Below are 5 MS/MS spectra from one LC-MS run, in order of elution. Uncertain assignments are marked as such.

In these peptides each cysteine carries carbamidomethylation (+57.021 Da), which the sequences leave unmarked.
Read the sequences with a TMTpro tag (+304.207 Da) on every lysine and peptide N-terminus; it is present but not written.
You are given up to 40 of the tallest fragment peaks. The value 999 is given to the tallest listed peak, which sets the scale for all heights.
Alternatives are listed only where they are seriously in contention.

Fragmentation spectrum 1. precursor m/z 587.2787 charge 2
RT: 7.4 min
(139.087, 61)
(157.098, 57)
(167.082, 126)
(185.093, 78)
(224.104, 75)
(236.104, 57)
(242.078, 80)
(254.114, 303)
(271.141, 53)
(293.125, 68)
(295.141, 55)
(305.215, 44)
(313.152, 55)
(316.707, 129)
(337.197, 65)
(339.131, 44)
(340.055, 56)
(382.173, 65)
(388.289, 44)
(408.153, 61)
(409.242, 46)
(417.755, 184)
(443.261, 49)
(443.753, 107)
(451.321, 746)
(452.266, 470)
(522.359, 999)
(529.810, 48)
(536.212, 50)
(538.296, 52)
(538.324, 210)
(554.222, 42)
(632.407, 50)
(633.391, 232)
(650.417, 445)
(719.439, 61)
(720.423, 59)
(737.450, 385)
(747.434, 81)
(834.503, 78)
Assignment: no confident match

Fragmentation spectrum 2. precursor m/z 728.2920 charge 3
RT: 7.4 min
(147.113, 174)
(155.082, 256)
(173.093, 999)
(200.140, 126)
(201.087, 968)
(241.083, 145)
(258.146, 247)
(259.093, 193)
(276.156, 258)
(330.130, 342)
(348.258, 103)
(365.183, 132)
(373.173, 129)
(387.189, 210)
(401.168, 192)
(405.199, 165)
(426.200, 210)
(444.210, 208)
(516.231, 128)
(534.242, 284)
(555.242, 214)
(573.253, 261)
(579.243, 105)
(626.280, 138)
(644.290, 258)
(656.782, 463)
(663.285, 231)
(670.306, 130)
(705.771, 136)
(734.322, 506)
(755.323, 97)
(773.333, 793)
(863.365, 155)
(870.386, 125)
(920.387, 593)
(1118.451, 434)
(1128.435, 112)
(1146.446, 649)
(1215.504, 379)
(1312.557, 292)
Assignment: no reliable match

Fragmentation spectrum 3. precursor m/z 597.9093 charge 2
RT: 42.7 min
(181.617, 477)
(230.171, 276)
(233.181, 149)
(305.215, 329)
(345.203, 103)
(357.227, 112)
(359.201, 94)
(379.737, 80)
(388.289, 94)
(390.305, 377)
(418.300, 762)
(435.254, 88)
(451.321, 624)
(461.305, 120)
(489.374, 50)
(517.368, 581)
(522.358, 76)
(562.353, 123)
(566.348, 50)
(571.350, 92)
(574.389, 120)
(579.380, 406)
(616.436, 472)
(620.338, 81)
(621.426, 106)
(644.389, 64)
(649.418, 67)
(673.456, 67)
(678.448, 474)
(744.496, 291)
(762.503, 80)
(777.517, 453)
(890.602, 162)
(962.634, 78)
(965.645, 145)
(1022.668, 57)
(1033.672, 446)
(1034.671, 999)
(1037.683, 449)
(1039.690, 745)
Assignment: unidentified

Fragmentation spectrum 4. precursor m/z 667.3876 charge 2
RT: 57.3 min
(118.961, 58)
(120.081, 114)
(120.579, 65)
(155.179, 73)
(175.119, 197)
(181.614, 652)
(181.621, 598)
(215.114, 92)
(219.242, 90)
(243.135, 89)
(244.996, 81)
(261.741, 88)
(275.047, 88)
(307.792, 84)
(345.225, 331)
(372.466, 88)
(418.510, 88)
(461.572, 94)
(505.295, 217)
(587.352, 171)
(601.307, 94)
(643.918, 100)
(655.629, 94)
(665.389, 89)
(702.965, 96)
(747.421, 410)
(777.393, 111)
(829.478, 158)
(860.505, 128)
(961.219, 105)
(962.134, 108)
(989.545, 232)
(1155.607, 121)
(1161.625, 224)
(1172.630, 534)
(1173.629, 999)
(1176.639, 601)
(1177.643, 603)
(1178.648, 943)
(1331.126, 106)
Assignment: AELELELGR
Posterior probability: 75%
Peak identities:
(118.961, 58) = unassigned
(120.081, 114) = unassigned
(120.579, 65) = unassigned
(155.179, 73) = unassigned
(175.119, 197) = y(1)
(181.614, 652) = unassigned
(181.621, 598) = unassigned
(215.114, 92) = y(2)-NH3
(219.242, 90) = unassigned
(243.135, 89) = unassigned
(244.996, 81) = unassigned
(261.741, 88) = unassigned
(275.047, 88) = unassigned
(307.792, 84) = unassigned
(345.225, 331) = y(3)
(372.466, 88) = unassigned
(418.510, 88) = unassigned
(461.572, 94) = unassigned
(505.295, 217) = b(2)
(587.352, 171) = y(5)
(601.307, 94) = unassigned
(643.918, 100) = unassigned
(655.629, 94) = unassigned
(665.389, 89) = unassigned
(702.965, 96) = unassigned
(747.421, 410) = b(4)
(777.393, 111) = unassigned
(829.478, 158) = y(7)
(860.505, 128) = b(5)
(961.219, 105) = unassigned
(962.134, 108) = unassigned
(989.545, 232) = b(6)
(1155.607, 121) = unassigned
(1161.625, 224) = unassigned
(1172.630, 534) = unassigned
(1173.629, 999) = unassigned
(1176.639, 601) = unassigned
(1177.643, 603) = unassigned
(1178.648, 943) = unassigned
(1331.126, 106) = unassigned

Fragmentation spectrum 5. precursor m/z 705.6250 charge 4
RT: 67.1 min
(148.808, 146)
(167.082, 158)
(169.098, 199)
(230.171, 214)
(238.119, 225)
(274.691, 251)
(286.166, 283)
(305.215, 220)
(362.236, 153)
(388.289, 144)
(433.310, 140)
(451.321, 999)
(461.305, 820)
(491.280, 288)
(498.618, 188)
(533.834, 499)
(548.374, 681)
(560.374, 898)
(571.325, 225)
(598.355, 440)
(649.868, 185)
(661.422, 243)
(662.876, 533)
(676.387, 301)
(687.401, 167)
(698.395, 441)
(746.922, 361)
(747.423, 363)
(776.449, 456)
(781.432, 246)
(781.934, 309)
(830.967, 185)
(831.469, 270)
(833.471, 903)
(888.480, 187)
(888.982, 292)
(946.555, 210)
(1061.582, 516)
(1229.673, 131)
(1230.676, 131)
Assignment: no confident match

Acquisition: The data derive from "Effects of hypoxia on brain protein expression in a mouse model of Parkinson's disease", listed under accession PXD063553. Species: Mus musculus. The study tests whether chronic continuous hypoxia (11% oxygen) prevents neurodegeneration in a mouse Parkinson's disease model made by intrastriatal injection of alpha-synuclein preformed fibrils, with alpha-synuclein monomer as the control. Substantia nigra proteomes and phosphoproteomes from four groups (monomer or fibril injection, each under normoxia or hypoxia) were quantified by TMTpro multiplexing. Substantia nigra lysed in urea/SDS EPPS buffer, reduced, alkylated, SP3 cleanup, Lys-C/trypsin digestion, TMTpro labelling and pooling; Fe-NTA phosphopeptide enrichment, flow-through for total proteome with basic reversed-phase fractionation; Orbitrap Fusion Lumos/Eclipse LC-MS/MS. Sample details: strain: C57BL/6J; material: substantia nigra; extract: phosphopeptide enrichment (Fe-NTA); method: TMTpro multiplex, Orbitrap LC-MS/MS; mixed conditions: alpha-synuclein monomer or preformed fibril injection, normoxia (21% oxygen) or hypoxia (11% oxygen). Enzyme used for proteolysis: trypsin. Which fragmentation method? HCD.